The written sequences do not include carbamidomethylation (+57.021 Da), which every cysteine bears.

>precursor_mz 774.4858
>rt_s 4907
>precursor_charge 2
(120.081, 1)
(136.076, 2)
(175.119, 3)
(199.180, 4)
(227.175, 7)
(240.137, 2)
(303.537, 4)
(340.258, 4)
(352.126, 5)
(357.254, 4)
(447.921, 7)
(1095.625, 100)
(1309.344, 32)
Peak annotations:
1095.625	y(12)
227.175	b(2)
340.258	b(3)
199.180	a(2)
175.119	y(1)
First choice: LLILGGGPAGVILAQR
Certainty: 90%
Not ruled out: nothing close
Theoretical neutral mass: 1546.9559 Da; Precursor mass error: +0.7 ppm; Explained intensity: 67%; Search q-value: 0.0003; Protein's organism: Chlamydomonas reinhardtii; Precursor neutral mass: 1546.957 Da; Stretches of unproven order: G5-Q15

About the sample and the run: Taxonomy: Chlamydomonas reinhardtii. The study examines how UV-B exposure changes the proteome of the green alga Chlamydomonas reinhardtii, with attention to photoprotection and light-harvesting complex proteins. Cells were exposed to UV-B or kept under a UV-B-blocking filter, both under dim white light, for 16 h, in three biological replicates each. Recorded for this sample: material: cells, membrane-enriched pellet; treatment: control (UV-B blocked); time: 16 h; medium: High Salt Medium. Enzymatic digestion was performed using trypsin. Instrument = Q Exactive HF.